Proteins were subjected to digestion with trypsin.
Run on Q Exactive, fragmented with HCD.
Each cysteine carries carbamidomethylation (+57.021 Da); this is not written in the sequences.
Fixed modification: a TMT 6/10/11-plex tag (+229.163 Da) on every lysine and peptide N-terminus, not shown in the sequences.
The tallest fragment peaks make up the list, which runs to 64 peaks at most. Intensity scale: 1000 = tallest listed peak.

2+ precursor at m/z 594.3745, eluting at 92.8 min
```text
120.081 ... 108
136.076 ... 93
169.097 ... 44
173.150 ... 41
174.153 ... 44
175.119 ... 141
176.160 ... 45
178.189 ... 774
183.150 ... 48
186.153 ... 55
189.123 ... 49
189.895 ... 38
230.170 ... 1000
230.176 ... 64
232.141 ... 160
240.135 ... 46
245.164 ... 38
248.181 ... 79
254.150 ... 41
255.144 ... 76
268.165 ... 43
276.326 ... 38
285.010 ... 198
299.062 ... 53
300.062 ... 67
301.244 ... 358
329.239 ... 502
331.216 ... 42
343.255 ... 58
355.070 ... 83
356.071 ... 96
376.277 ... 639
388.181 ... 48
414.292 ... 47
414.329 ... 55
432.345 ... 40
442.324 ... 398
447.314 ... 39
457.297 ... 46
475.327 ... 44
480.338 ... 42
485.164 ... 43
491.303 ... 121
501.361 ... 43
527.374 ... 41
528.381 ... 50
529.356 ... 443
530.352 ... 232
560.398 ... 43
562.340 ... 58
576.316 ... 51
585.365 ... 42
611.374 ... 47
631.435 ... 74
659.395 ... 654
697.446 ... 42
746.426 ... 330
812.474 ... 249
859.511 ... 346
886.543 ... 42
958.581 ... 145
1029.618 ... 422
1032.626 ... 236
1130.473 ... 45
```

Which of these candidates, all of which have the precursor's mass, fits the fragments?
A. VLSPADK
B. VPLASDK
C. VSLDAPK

Candidate A, VLSPADK.

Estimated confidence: almost certain, 99%
Peak annotations: {"tag ion": 230.170, "y(4)": 659.395, "y(1)": 376.277, "b(1)": 329.239, "b(3)": 529.356, "b(2)": 442.324, "a(1)": 301.244, "y(6)": 859.511, "y(5)": 746.426, "b(6)": 812.474, "y(2)": 491.303, "y(3)": 562.340, "a(2)": 414.329, "internal PA": 169.097, "a(3)": 501.361, "b(5)": 697.446, "p-H2O 2+": 585.365}